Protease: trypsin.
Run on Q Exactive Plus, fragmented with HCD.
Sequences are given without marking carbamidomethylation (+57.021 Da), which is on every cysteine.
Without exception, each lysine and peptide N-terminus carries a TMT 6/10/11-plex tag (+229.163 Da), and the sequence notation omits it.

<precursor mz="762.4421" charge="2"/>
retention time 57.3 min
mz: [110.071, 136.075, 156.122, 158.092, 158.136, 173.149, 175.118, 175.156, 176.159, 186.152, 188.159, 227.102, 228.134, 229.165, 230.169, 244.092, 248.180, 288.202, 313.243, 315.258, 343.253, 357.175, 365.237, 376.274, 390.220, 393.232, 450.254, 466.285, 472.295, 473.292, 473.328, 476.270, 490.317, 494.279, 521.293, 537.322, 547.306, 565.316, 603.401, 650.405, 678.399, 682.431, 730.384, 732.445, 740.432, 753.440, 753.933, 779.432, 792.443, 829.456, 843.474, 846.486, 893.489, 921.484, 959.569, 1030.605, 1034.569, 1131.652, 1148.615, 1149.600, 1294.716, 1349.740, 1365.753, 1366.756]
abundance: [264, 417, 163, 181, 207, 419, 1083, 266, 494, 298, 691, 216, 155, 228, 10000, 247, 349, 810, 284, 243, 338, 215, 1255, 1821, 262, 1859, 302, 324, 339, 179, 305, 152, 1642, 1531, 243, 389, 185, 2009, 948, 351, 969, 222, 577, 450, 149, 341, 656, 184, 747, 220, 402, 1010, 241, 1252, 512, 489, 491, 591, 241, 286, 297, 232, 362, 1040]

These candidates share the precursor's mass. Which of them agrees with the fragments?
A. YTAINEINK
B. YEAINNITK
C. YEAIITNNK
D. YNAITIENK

A - YTAINEINK. Ion matches (b and y): 16 for A, 5 for B, 7 for C and 8 for D.

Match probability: 0.99
Fragment matches: 136.075 [Y immonium] | 228.134 [internal-IN] | 230.169 [intact tag] | 244.092 [internal-NE] | 357.175 [internal-INE] | 365.237 [a1] | 376.274 [y1] | 393.232 [b1] | 466.285 [a2] | 473.292 [y2-NH3] | 476.270 [b2-H2O] | 490.317 [y2] | 494.279 [b2] | 537.322 [a3] | 547.306 [b3-H2O] | 565.316 [b3] | 603.401 [y3] | 650.405 [a4] | 678.399 [b4] | 732.445 [y4] | 753.440 [precursor-H2O²⁺] | 753.933 [precursor-NH3²⁺] | 792.443 [b5] | 829.456 [y5-NH3] | 846.486 [y5] | 893.489 [a6] | 921.484 [b6] | 959.569 [y6] | 1030.605 [y7] | 1034.569 [b7] | 1131.652 [y8] | 1148.615 [b8]